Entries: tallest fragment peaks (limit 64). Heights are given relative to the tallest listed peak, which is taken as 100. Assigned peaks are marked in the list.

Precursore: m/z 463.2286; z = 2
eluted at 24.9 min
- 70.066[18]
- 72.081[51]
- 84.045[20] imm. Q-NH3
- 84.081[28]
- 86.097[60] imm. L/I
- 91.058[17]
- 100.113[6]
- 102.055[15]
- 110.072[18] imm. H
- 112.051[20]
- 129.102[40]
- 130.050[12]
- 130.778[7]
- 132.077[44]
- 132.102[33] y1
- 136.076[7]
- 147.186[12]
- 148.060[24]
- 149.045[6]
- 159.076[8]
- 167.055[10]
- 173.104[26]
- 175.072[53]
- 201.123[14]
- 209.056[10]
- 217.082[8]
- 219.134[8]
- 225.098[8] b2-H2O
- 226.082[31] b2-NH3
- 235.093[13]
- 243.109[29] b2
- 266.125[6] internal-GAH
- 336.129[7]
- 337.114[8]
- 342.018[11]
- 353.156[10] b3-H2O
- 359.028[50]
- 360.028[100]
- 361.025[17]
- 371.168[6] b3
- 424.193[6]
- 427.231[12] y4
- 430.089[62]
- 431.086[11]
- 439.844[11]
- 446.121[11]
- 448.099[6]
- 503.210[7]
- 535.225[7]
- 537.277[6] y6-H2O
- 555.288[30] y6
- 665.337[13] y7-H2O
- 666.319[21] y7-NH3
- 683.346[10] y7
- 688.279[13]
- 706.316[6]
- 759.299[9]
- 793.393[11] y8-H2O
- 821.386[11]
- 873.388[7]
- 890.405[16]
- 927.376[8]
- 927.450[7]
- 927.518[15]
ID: NQQGAHSAL
Est. probability: 98%
Not ruled out: none
Modifications: none | Monoisotopic mass: 924.4413 Da | Backbone bonds with an ion: 4 of 8 | Neutral mass: 924.443 Da

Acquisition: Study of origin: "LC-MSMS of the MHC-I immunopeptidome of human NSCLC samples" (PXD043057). The sample is from Homo sapiens. Sample conditions: material: lung tumor tissue; clinical group: non-small cell lung carcinoma; extract: MHC class I immunoprecipitation (W6/32), eluted peptides. Digestion: none; peptides measured without protease treatment. Measured on orbitrap.